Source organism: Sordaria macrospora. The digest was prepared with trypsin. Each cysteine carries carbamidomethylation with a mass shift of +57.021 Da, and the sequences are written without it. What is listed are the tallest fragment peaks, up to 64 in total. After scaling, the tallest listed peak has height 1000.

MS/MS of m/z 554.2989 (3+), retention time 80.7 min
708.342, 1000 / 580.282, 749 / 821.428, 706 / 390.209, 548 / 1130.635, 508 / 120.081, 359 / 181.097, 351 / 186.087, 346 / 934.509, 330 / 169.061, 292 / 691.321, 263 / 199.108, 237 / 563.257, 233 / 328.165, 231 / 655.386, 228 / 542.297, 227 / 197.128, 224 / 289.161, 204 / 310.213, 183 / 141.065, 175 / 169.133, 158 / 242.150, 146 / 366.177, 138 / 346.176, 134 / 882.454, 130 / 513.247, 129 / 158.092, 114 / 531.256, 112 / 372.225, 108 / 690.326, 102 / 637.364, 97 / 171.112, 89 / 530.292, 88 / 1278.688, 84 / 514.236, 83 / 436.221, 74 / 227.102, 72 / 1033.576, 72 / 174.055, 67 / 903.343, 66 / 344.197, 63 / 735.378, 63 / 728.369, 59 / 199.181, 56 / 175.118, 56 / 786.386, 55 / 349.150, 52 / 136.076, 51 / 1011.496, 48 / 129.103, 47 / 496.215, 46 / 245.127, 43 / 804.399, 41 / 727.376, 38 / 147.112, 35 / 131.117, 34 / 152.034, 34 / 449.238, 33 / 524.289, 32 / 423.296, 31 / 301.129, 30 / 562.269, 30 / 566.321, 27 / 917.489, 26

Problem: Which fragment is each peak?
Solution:
- 175.12: y1 +R
- 289.16: y3 +GG
- 390.21: y4 +T
- 580.28: y5 +W(kyn)
- 708.34: y6 +Q
- 821.43: y7 +L
- 934.51: y8 +I
- 1033.58: y9 +V
- 1130.64: y10 +P
- 186.09: b2 +AN
- 531.26: b5 +PTF
- 727.38: b7 +PV
- 562.27: y5-H2O
- 563.26: y5-NH3
- 690.33: y6-H2O
- 691.32: y6-NH3
- 804.40: y7-NH3
- 917.49: y8-NH3
- 169.06: b2-NH3
- 366.18: b4-H2O
- 513.25: b5-H2O
- 158.09: a2
- 169.13: PV-CO internal
- 171.11: PT-CO internal
- 181.10: PT-H2O internal
- 197.13: PV internal
- 199.11: PT internal
- 242.15: LQ internal
- 245.13: FP internal
- 310.21: PVI internal
- 328.17: PTF-H2O internal
- 344.20: FPV internal
- 346.18: PTF internal
- 349.15: W(kyn)TG internal
- 423.30: PVIL internal
- 542.30: PTFPV internal
- 120.08: Imm-F

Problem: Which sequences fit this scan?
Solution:
1) ANPTFPVILQW(kyn)TGGR, 90%